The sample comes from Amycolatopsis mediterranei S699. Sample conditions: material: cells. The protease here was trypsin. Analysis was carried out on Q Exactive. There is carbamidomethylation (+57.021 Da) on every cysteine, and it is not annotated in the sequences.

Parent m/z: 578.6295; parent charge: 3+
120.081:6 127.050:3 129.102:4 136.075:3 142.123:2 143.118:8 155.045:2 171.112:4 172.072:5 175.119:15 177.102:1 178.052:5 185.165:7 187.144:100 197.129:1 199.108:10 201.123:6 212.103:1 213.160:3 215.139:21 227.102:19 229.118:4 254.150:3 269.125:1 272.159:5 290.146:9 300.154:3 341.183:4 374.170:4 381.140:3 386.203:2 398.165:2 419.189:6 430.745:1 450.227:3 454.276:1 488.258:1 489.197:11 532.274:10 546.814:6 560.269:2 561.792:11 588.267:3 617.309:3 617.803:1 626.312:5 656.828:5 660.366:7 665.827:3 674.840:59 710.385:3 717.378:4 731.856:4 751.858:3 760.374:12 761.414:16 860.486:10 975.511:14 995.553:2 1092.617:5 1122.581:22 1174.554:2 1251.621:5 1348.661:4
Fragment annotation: {"120.081": "immonium F", "143.118": "internal LG-CO", "171.112": "internal LG", "172.072": "internal GN", "175.119": "y1", "187.144": "a2", "197.129": "b2-H2O", "199.108": "internal PE-CO", "201.123": "internal VT", "212.103": "internal NP", "215.139": "b2", "227.102": "internal PE", "254.150": "b3-H2O", "269.125": "internal GNP", "272.159": "b3", "290.146": "y2", "374.170": "internal PEF", "386.203": "b4", "398.165": "internal GNPE", "419.189": "y3", "430.745": "y7++", "488.258": "y8++", "489.197": "internal PEFD", "532.274": "y4", "561.792": "y9++", "588.267": "internal PEFDV", "617.309": "y10-H2O++", "617.803": "y10-NH3++", "626.312": "y10++", "660.366": "y5", "674.840": "y11++", "731.856": "y12++", "751.858": "y13-NH3++", "760.374": "y13++", "761.414": "y6", "860.486": "y7", "975.511": "y8", "1122.581": "y9", "1251.621": "y10", "1348.661": "y11"}
Call: TLGNPEFDVTKLEDR - 99%
Modifications: none; Formula: C75H120N20O27; Monoisotopic mass: 1732.8632 Da; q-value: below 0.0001; Protein's organism: Amycolatopsis mediterranei; Neutral mass: 1732.867 Da; Residues whose order the peaks leave open: T1-L2